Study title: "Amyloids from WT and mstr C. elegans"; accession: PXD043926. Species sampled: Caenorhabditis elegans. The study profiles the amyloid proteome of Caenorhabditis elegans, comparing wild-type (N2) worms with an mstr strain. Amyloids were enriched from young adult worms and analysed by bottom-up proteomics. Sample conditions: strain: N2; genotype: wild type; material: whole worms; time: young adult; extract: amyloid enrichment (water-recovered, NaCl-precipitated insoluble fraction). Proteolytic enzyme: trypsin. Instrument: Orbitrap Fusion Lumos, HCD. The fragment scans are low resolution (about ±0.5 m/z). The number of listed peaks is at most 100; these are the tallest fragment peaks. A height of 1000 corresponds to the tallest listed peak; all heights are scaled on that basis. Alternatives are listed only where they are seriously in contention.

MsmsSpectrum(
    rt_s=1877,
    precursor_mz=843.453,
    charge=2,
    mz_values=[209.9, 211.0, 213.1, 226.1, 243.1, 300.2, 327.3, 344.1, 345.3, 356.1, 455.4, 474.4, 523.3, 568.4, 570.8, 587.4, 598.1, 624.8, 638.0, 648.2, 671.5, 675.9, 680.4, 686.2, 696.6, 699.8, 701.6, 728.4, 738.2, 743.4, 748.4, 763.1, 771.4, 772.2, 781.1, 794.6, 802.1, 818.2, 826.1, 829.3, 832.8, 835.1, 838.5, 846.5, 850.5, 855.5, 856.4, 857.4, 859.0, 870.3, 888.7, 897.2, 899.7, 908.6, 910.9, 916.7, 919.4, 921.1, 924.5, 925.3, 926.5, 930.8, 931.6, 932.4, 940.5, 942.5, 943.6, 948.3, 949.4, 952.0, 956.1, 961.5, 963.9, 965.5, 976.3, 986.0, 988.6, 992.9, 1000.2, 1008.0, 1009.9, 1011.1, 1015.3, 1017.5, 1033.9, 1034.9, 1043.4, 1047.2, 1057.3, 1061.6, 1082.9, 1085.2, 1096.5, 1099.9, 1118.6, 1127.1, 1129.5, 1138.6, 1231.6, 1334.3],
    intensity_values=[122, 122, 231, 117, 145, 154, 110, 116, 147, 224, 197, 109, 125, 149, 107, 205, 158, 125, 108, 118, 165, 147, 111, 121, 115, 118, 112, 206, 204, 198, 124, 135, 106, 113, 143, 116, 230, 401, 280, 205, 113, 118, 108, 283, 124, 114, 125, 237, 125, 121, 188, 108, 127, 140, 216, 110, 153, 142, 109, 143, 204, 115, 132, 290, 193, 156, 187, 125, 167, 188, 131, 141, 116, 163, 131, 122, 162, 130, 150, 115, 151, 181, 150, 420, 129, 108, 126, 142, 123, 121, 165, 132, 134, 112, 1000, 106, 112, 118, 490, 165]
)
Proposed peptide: VLNQLTC(cam)NGVLEGIR (99%)
Modifications: carbamidomethylation on C7
Calculated monoisotopic mass: 1684.8930 Da
Share of listed intensity explained: 26%
Backbone bonds with an ion: 10 of 14
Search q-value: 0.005
Measured neutral mass: 1684.891 Da
Cleavage: one end was not made by the enzyme
Peak assignments:
- b2, 213.1
- b3, 327.3
- y3, 345.3
- b4, 455.4
- y4, 474.4
- b5, 568.4
- y5, 587.4
- y7, 743.4
- b7, 829.3
- y8, 857.4
- b8-H2O, 925.3
- b8-NH3, 926.5
- b8, 943.6
- y9, 1017.5
- y10, 1118.6
- y11, 1231.6